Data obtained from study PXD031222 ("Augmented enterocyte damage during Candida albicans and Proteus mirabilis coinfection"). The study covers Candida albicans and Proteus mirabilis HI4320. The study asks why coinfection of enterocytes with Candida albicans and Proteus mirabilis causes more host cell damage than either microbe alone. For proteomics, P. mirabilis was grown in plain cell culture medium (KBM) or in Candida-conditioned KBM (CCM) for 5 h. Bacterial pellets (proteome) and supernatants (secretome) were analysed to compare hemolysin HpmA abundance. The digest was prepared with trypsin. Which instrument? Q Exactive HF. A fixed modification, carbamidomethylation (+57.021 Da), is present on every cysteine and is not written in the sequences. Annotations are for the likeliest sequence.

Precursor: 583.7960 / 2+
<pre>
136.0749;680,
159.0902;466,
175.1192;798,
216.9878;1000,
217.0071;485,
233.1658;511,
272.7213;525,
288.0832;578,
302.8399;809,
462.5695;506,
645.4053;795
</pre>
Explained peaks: 136.0749 (immonium Y), 175.1192 (y1), 288.0832 (b3), 645.4053 (y5)
Top hit: GDDAYLFLPR
Certainty: 90%
Could also be: -
Molecular formula: C54H79N13O16 | Precursor mass error: +0.6 ppm | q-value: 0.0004 | Source protein: Isochorismate synthase MenF (menF, B4EZ43) | Measured neutral mass: 1165.577 Da